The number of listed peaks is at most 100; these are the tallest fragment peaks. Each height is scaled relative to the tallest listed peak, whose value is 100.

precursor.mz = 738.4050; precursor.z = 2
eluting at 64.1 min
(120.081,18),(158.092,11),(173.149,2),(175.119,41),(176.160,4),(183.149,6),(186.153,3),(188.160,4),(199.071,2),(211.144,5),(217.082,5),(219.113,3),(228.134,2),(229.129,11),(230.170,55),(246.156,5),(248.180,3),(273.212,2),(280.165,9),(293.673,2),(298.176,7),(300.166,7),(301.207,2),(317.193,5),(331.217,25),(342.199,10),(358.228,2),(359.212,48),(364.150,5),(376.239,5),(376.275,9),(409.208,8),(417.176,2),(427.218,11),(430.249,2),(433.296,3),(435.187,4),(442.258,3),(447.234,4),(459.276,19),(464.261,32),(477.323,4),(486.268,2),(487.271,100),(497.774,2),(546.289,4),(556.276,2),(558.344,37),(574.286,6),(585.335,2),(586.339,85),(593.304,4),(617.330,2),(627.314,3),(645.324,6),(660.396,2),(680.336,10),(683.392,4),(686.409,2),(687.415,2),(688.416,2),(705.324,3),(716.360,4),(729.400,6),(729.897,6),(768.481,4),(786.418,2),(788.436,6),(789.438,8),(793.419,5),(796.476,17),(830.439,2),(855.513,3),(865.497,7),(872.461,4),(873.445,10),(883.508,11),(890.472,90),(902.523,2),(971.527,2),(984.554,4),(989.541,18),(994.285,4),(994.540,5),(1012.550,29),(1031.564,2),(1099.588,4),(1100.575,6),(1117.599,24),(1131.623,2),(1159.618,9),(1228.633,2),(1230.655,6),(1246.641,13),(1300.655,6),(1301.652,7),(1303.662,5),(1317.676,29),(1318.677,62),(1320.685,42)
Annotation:
175.119	y1 +R
246.156	y2 +A
317.193	y3 +A
464.261	y4 +F
593.304	y5 +E
680.336	y6 +S
793.419	y7 +L
890.472	y8 +P
989.541	y9 +V
1117.599	y10 +Q
359.212	b1 +(+229.16)-E
487.271	b2 +Q
586.339	b3 +V
683.392	b4 +P
796.476	b5 +L
883.508	b6 +S
1012.550	b7 +E
1159.618	b8 +F
1230.655	b9 +A
158.092	y1-17
229.129	y2-17
300.166	y3-17
447.234	y4-17
872.461	y8-18
873.445	y8-17
971.527	y9-18
486.268	y9-18^2+
1099.588	y10-18
1100.575	y10-17
865.497	b6-18
994.540	b7-18
331.217	a1
459.276	a2
558.344	a3
768.481	a5
855.513	a6
984.554	a7
1131.623	a8
729.400	p-18^2+
729.897	p-17^2+
183.149	int(PL-28)
199.071	int(SE-18)
211.144	int(PL)
217.082	int(SE)
219.113	int(FA)
228.134	int(QV)
280.165	int(PLS-18)
298.176	int(PLS)
364.150	int(SEF)
427.218	int(PLSE)
435.187	int(SEFA)
574.286	int(PLSEF)
645.324	int(PLSEFA)
120.081	immonium F
230.170	whole tag
Peptide matches:
#1 (+229.16)-EQVPLSEFAAR (confidence 0.99)
Modifications: a TMT 6/10/11-plex tag on the N-terminus
Explained intensity: 75%
Bond coverage: 10 of 10
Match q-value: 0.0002
From protein: Axotactin (axo, M9PE65)
Residues: 1678-1688
Measured neutral mass: 1474.795 Da
Stretches of unproven order: none

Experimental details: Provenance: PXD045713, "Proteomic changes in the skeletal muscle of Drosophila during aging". The sample material stems from Drosophila melanogaster. The digesting enzyme was trypsin. Instrument: Orbitrap Fusion (fragmentation by HCD).